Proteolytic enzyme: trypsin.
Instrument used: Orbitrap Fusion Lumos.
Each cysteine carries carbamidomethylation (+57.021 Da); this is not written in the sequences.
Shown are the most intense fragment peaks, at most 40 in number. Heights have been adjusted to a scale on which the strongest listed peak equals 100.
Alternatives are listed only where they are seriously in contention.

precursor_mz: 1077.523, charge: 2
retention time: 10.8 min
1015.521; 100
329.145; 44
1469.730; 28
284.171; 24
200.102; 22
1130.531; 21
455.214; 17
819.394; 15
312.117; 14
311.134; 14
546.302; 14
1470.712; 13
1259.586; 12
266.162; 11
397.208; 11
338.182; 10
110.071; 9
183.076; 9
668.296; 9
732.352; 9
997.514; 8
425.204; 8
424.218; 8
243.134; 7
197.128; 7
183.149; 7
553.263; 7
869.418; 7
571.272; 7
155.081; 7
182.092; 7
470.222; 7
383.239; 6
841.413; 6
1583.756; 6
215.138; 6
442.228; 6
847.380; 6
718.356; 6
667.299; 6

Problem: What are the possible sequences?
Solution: QAEIENPLEDPVTGDYVHK 99%

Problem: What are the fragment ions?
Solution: 284.171 -> y2 +HK; 383.239 -> y3 +V; 546.302 -> y4 +Y; 718.356 -> y6 +GD; 819.394 -> y7 +T; 1015.521 -> y9 +PV; 1130.531 -> y10 +D; 1259.586 -> y11 +E; 1469.730 -> y13 +PL; 1583.756 -> y14 +N; 200.102 -> b2 +QA; 329.145 -> b3 +E; 442.228 -> b4 +I; 571.272 -> b5 +E; 266.162 -> y2-H2O; 997.514 -> y9-H2O; 182.092 -> b2-H2O; 183.076 -> b2-NH3; 311.134 -> b3-H2O; 312.117 -> b3-NH3; 424.218 -> b4-H2O; 425.204 -> b4-NH3; 553.263 -> b5-H2O; 667.299 -> b6-H2O; 668.296 -> b6-NH3; 197.128 -> int PV; 215.138 -> int EI-CO; 243.134 -> int EI; 455.214 -> int PLED; 470.222 -> int PVTGD; 110.071 -> imm(H)

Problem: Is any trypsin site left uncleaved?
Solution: None present.

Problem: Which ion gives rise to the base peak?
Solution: At m/z 1015.521: y9, corresponding to the last 9 residues (PVTGDYVHK), charge 1+.

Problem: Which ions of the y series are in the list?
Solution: y2, y3, y4, y6, y7, y9, y10, y11, y13 and y14.

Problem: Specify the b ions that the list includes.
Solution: b2, b3, b4 and b5.